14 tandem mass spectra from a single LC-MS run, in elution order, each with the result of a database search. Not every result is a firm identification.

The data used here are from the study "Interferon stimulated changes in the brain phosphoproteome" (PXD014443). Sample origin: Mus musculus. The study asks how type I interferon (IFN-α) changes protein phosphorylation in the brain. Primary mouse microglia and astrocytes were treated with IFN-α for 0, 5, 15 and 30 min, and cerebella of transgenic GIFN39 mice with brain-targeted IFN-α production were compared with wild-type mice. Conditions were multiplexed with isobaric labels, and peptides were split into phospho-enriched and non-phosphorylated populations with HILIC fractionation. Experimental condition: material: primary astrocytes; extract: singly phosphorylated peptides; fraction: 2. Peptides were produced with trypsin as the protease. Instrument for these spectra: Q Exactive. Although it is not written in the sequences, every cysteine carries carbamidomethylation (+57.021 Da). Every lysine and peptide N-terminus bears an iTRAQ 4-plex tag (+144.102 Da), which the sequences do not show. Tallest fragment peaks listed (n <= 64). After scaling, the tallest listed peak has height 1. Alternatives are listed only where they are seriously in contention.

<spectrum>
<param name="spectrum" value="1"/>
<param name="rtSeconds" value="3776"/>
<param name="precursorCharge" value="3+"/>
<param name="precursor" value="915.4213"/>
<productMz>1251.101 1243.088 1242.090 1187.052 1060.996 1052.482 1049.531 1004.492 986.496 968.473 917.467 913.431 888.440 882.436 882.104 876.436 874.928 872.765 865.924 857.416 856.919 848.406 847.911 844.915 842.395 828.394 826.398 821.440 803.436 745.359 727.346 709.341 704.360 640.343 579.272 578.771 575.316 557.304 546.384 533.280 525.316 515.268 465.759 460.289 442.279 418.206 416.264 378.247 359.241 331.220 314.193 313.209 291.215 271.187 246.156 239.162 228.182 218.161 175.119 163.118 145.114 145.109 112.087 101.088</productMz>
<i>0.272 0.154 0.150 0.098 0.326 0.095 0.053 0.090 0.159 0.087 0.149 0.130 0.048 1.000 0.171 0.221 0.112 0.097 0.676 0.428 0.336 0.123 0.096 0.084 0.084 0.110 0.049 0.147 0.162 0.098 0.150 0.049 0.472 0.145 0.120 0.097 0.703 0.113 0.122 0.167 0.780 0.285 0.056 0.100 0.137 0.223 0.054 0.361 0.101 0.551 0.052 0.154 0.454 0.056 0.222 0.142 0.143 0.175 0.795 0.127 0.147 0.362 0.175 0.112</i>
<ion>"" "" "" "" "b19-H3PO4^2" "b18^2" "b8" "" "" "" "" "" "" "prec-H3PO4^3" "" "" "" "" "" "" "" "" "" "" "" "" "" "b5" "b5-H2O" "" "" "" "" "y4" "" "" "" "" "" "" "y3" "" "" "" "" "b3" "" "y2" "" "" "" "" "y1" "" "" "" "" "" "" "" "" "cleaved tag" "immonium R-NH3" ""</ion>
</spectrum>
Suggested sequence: SGEMKGNGS(+79.97)GGSRENSTVDFSK at M+1
P(correct): 25%
Not ruled out: SGEMKGNGSGGS(+79.97)RENSTVDFSK at M+1 (25%); SGEMKGNGSGGSRENS(+79.97)TVDFSK at M+1 (15%); SGEMKGNGSGGSRENST(+79.97)VDFSK at M+1 (10%)
These differ only in where the modification sits.

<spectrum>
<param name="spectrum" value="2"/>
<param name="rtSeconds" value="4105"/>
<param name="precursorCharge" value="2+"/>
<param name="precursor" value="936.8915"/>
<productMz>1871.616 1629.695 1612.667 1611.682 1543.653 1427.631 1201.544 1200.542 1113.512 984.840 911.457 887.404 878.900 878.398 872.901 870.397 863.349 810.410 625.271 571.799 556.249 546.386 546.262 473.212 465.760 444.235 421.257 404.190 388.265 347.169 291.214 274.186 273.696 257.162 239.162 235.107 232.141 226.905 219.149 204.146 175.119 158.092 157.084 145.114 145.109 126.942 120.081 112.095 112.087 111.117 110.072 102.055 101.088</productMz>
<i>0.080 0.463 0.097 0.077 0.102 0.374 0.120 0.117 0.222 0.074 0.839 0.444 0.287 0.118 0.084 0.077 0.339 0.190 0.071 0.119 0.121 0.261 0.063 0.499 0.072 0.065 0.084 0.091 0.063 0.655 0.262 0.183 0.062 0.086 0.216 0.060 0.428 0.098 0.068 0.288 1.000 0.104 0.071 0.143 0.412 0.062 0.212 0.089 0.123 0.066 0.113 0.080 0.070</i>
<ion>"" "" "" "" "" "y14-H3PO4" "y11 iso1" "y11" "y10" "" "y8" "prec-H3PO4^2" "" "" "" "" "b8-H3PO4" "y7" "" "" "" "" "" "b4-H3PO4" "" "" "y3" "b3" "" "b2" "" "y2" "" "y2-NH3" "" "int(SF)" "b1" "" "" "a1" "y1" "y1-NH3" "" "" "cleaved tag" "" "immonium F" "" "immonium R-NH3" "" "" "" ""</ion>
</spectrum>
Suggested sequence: SDGS(+79.97)TSSDTTSNSFVR at M+1
P(correct): 85%
Not ruled out: SDGST(+79.97)SSDTTSNSFVR at M+1 (15%)
These differ only in where the modification sits.

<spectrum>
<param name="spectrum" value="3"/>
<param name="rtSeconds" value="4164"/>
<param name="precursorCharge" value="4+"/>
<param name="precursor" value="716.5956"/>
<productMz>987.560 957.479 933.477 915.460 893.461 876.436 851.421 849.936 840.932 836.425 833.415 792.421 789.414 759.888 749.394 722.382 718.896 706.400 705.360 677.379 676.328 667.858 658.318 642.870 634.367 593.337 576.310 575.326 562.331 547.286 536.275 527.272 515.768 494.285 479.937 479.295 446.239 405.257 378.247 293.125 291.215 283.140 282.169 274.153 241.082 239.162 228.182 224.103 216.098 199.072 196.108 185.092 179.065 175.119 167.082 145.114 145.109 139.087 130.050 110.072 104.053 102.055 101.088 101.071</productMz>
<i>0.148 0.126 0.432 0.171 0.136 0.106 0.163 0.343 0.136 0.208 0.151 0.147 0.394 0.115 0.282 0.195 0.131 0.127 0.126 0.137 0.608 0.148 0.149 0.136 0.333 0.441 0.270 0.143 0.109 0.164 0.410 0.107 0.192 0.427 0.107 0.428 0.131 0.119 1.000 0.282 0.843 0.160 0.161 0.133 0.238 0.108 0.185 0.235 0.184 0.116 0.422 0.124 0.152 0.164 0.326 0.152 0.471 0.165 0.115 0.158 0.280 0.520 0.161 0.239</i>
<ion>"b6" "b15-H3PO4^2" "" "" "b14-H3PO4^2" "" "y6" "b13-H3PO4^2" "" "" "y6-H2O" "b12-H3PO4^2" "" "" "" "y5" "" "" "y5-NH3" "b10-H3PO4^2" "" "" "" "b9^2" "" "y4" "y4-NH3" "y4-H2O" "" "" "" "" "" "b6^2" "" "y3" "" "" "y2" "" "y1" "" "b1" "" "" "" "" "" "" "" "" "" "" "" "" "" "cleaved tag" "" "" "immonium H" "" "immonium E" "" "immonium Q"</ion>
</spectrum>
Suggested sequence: HTFGQKPSLS(+79.97)TEDSQEENTSK at M+1
P(correct): 75%
Not ruled out: HTFGQKPS(+79.97)LSTEDSQEENTSK at M+1 (10%); HTFGQKPSLST(+79.97)EDSQEENTSK at M+1 (5%)
These differ only in where the modification sits.

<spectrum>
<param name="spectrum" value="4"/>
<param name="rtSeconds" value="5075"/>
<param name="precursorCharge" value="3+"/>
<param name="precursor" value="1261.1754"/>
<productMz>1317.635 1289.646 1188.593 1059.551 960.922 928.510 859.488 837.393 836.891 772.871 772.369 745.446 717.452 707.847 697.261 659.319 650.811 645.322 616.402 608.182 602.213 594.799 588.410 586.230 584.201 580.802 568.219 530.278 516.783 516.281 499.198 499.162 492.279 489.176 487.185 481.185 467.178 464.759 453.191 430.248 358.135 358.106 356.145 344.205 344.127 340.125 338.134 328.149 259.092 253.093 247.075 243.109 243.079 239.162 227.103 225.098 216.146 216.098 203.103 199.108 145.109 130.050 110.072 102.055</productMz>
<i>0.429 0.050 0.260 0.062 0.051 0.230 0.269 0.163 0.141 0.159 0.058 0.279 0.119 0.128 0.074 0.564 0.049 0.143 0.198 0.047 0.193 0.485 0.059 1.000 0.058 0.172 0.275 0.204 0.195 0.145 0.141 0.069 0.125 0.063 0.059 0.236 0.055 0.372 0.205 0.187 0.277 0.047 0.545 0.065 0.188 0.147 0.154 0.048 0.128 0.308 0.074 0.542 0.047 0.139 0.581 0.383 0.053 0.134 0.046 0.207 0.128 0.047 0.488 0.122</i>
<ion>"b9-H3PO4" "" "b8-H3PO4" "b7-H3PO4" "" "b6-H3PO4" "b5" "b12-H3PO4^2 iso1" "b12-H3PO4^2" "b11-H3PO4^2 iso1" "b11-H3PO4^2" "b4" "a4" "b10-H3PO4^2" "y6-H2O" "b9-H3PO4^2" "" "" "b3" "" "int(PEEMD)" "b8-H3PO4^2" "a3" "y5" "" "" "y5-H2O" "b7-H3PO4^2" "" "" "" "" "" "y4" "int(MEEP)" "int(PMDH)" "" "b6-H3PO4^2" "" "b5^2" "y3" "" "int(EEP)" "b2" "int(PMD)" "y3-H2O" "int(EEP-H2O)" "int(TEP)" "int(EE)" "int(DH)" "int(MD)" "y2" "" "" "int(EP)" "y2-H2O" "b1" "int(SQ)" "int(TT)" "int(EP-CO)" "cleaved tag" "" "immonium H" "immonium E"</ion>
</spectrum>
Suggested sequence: AQKENS(+79.97)MEEPEEMDSQDAETTNTTEPMDHS at M+2
P(correct): 99%
Not ruled out: n/a

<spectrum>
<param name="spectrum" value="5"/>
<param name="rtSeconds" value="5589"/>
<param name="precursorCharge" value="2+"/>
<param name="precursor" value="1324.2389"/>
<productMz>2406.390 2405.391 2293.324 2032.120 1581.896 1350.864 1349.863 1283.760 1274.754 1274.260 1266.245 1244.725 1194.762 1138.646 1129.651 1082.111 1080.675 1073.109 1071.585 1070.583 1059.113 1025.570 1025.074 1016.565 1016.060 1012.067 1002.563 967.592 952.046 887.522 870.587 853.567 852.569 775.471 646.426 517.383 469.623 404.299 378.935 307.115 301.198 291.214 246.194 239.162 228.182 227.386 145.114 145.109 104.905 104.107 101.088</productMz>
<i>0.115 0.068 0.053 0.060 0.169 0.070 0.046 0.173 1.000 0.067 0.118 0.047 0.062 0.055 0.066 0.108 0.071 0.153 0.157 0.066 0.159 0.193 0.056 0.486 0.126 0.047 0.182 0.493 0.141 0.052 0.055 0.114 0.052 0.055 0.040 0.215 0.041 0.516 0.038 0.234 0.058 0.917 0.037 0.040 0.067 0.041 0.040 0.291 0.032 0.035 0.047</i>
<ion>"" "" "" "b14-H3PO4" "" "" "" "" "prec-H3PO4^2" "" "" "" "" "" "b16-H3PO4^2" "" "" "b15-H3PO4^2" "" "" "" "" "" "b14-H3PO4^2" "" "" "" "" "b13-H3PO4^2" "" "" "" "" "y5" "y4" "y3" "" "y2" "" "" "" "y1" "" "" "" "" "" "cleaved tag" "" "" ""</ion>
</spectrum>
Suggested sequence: FNQVKAELAET(+79.97)KEELIK at M+1
P(correct): 85%
Not ruled out: n/a

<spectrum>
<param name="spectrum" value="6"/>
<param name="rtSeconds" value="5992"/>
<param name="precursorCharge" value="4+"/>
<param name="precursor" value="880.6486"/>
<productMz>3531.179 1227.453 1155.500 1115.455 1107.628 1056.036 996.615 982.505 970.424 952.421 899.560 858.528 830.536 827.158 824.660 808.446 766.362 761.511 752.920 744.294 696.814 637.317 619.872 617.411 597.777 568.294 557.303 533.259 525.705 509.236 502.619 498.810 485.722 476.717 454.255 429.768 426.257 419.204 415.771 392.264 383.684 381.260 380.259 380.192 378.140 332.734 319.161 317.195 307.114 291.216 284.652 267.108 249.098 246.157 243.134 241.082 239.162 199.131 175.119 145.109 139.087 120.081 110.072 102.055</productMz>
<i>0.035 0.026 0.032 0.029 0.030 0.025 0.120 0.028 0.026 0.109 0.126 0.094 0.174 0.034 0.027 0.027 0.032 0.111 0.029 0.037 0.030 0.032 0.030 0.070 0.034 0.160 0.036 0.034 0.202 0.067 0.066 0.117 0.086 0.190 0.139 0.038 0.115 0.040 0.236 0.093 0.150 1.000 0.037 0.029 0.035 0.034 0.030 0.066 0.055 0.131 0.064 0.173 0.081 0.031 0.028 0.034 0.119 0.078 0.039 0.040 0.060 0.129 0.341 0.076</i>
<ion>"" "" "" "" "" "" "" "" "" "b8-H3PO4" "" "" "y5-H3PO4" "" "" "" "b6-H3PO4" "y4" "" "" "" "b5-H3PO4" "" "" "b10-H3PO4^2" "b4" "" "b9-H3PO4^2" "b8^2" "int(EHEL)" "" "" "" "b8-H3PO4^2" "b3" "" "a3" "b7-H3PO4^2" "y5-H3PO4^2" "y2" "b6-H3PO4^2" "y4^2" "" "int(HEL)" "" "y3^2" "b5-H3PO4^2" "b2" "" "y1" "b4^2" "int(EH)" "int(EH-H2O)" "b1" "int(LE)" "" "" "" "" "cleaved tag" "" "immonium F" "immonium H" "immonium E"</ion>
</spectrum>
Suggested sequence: TAHNS(+79.97)EADLEESFNEHELEPSS(+79.97)PKTK at M+1
P(correct): 99%
Not ruled out: n/a

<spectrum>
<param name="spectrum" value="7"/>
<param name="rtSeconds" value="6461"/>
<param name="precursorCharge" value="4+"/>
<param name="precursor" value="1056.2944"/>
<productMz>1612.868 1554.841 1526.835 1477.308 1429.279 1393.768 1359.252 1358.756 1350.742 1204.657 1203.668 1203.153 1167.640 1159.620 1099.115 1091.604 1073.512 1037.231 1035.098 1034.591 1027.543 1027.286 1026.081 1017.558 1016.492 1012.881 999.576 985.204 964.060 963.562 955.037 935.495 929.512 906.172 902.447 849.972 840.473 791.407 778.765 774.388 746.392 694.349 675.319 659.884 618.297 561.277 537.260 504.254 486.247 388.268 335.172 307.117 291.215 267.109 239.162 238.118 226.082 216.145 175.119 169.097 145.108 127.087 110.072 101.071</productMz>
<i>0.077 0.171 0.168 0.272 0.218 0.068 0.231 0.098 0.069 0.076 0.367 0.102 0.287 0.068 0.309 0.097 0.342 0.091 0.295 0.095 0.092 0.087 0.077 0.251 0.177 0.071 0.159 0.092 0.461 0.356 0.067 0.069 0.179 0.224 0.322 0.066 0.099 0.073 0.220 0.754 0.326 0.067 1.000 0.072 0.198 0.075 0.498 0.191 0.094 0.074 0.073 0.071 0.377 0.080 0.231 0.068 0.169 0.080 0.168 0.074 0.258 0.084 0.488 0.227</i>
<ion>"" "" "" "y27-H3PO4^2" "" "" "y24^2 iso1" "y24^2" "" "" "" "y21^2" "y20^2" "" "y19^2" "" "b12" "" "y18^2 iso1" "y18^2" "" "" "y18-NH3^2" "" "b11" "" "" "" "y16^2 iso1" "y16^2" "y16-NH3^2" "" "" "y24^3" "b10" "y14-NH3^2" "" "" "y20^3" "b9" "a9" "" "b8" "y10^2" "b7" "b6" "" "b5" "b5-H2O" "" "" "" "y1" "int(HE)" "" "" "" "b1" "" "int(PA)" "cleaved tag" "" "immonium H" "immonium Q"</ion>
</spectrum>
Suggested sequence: AGSGSGGGVQNGPPAS(+79.97)PTLAHEAAPLPSGRPRPTTNLFTK at M+1
P(correct): 85%
Not ruled out: n/a

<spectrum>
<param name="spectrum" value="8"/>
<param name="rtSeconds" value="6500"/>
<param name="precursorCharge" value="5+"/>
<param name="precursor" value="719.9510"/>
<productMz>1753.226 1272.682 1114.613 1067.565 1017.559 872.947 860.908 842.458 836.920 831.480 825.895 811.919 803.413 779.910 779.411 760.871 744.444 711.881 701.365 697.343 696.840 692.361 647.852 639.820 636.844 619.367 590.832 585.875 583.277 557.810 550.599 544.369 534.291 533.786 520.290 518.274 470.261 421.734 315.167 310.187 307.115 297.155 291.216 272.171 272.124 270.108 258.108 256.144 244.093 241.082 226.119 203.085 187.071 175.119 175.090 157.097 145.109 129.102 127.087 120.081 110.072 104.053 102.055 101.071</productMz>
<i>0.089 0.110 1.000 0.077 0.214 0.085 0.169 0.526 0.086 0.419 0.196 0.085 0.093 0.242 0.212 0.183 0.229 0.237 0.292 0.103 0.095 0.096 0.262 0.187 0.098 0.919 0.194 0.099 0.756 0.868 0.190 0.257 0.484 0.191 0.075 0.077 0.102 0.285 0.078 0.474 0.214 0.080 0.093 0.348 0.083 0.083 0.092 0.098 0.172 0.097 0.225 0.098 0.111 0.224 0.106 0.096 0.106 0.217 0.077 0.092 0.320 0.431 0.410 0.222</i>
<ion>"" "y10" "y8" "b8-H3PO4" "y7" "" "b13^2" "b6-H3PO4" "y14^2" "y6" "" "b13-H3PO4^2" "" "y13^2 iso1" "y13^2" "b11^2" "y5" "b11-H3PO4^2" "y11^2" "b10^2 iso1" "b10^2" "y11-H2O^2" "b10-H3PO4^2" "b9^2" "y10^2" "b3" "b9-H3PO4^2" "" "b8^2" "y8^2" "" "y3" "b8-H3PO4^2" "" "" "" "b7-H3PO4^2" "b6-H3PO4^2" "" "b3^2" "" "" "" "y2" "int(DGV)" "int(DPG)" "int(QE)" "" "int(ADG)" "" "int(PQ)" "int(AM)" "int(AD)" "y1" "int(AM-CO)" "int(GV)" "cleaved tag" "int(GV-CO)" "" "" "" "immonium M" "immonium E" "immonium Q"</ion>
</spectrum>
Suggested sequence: SKDPGS(+79.97)PQLNQEAMADGVEGTPWSAEKPR at M+1
P(correct): 99%
Not ruled out: n/a

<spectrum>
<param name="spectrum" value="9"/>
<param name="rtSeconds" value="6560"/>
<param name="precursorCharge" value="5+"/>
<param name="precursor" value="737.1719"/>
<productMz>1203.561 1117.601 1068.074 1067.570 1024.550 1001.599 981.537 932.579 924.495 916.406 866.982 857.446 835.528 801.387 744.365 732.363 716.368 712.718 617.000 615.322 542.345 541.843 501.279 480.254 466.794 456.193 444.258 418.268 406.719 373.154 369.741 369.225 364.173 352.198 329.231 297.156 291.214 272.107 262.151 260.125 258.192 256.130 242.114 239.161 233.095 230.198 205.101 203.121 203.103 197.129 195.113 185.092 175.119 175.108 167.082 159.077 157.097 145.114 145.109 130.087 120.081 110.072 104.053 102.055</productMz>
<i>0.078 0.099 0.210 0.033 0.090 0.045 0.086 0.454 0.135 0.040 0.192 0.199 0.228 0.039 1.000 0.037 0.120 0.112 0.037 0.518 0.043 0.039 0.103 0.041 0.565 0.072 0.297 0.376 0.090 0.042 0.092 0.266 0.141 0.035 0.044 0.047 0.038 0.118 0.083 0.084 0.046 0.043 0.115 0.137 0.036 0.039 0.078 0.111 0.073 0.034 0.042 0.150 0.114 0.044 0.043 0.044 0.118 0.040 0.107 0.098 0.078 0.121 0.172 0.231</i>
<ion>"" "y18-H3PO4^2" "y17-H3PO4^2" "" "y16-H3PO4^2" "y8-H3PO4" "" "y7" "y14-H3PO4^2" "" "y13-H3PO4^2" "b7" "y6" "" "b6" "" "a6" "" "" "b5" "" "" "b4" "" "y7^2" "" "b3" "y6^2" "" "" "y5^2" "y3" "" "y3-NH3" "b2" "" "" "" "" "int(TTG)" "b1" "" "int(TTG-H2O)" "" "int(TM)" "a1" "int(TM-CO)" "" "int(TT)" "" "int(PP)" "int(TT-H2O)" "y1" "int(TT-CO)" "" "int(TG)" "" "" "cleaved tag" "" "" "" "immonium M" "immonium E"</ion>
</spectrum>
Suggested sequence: IADGNEITTGTMVSSIDSEKQDS(+79.97)PPPKPPR at M+2
P(correct): 95%
Not ruled out: n/a

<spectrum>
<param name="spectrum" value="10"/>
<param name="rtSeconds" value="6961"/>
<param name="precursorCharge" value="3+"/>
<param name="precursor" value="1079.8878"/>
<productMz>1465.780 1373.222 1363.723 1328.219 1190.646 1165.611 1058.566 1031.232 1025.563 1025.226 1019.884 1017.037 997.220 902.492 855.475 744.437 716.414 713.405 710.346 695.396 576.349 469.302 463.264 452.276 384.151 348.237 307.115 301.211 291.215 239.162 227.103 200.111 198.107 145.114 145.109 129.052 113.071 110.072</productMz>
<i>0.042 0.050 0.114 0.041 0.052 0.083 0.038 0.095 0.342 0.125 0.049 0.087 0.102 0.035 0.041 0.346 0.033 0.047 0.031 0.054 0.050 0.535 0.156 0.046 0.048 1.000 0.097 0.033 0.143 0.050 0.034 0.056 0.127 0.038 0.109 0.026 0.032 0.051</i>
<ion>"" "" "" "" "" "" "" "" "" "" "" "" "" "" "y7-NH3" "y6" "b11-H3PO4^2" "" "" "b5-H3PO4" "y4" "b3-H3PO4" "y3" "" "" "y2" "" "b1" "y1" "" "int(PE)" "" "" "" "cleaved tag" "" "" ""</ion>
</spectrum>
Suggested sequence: RVS(+79.97)PEPELQLRPYQM(+15.99)EVAQPALDGK at M+2
P(correct): 90%
Not ruled out: n/a

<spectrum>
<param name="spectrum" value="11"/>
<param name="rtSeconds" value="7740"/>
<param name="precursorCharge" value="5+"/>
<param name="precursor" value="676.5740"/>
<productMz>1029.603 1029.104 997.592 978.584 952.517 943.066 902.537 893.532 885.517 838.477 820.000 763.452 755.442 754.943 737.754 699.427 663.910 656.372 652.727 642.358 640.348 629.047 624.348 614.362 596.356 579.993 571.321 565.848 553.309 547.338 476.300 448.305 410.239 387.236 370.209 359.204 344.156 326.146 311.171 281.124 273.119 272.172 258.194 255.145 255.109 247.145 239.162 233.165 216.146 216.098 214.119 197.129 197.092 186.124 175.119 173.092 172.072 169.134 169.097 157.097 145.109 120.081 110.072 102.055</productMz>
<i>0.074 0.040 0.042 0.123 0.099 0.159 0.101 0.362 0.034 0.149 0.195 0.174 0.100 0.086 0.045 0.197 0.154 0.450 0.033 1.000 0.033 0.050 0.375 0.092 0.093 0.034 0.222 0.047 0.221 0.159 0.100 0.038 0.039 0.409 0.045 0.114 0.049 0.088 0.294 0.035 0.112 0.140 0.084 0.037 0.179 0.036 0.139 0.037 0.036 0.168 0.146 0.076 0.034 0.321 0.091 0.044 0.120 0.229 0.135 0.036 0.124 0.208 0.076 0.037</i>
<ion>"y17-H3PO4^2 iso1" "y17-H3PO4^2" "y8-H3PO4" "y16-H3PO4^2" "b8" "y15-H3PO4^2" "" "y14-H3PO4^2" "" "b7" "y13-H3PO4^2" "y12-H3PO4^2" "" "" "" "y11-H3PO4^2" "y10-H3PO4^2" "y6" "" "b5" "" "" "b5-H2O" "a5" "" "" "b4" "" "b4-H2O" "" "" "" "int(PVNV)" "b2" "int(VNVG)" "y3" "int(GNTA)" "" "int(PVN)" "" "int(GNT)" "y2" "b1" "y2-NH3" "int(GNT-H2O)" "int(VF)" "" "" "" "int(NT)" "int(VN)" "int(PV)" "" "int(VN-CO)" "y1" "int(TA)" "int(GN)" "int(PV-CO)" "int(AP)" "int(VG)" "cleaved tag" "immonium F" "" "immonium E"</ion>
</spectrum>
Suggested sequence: LEPSAPVNVGNTAVFLQAGKKS(+79.97)PSISPR at M+2
P(correct): 98%
Not ruled out: n/a

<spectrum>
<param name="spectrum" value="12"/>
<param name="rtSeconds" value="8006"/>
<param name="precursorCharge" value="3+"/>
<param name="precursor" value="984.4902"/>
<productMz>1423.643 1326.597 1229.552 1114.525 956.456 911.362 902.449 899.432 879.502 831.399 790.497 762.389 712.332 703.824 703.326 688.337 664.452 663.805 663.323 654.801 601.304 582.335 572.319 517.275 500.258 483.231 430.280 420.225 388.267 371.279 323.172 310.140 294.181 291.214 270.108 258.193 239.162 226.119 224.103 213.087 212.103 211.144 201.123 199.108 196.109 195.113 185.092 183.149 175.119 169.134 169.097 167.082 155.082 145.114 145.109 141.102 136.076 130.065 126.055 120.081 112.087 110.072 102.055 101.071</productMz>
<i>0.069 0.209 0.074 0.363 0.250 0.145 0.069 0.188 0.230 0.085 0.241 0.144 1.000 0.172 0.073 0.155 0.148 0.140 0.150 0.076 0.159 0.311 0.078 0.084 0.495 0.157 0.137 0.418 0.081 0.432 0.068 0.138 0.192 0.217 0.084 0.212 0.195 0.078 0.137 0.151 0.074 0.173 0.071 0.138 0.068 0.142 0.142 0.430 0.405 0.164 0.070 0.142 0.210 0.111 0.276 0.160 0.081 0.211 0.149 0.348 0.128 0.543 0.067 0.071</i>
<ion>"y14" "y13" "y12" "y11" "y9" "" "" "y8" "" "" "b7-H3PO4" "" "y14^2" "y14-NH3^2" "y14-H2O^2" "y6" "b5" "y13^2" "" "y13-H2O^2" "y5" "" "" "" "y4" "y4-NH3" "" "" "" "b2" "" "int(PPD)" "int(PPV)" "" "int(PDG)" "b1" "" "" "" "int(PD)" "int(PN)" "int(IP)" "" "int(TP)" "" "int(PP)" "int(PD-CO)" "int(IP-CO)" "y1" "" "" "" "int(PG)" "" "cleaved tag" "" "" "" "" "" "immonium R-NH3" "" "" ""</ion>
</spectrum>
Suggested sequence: LIPPVGS(+79.97)PGSSTPLPPDGTGPNSTPNNR at M+1
P(correct): 90%
Not ruled out: n/a

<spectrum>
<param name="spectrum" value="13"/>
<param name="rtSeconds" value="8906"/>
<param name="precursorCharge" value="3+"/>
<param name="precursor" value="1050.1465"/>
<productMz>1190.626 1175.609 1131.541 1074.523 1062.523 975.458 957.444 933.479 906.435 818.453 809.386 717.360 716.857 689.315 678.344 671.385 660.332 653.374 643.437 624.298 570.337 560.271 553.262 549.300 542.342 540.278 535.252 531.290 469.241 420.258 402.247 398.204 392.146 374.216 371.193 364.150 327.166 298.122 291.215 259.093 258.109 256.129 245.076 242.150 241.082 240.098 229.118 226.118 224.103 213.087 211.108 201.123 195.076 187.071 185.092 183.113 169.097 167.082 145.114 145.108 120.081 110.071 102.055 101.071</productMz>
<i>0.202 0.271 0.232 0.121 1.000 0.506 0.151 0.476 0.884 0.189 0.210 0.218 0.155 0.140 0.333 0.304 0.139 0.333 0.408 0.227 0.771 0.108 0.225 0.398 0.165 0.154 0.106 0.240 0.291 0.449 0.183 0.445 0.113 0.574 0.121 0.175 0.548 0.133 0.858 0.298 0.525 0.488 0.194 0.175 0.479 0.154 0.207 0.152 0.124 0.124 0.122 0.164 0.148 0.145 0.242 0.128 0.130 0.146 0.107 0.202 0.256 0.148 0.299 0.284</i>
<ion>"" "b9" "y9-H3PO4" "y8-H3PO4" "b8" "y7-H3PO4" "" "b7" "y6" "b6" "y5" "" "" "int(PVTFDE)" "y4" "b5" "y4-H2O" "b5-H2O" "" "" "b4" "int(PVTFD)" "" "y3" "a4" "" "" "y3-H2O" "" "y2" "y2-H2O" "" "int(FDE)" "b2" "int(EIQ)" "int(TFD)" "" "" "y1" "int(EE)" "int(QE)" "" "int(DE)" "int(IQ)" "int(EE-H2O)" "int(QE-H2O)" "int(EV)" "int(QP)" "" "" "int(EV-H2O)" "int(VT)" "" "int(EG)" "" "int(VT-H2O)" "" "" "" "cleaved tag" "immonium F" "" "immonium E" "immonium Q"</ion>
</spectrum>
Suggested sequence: TQPVTFDEIQEVEEEGVS(+79.97)PMEEEK at M+1
P(correct): 99%
Not ruled out: n/a

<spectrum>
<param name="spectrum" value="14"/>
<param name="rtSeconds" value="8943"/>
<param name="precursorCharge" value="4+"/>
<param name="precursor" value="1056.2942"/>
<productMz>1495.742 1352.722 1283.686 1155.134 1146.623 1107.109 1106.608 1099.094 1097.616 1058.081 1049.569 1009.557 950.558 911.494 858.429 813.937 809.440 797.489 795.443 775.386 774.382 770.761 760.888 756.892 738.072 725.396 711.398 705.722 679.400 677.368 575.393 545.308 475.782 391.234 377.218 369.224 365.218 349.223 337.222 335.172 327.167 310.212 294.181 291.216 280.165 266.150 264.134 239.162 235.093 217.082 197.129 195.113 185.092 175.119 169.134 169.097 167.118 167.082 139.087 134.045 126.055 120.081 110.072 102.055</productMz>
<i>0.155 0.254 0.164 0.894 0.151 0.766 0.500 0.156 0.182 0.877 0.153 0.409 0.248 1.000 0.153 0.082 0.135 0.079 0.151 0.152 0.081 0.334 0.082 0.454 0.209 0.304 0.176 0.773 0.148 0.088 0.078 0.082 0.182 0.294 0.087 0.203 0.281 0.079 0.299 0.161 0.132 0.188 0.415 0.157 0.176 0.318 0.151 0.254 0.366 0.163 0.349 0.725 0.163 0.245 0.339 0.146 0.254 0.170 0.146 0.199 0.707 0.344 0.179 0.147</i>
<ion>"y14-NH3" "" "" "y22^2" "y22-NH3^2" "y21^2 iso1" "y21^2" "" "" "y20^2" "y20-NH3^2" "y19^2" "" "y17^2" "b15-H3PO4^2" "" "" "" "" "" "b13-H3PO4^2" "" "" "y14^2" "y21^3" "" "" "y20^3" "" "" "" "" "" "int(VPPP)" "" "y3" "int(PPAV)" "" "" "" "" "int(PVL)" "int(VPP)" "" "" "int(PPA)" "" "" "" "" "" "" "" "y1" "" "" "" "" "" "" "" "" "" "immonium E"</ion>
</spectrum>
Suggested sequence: VRVSTETSS(+79.97)PLS(+79.97)PPAVPPPPVPVLPGTSSSQTERLPPR at M+1
P(correct): 15%
Not ruled out: VRVS(+79.97)TETSS(+79.97)PLSPPAVPPPPVPVLPGTSSSQTERLPPR at M+1 (15%); VRVS(+79.97)TETSSPLS(+79.97)PPAVPPPPVPVLPGTSSSQTERLPPR at M+1 (10%); VRVST(+79.97)ETSS(+79.97)PLSPPAVPPPPVPVLPGTSSSQTERLPPR at M+1 (10%)
These differ only in where the modification sits.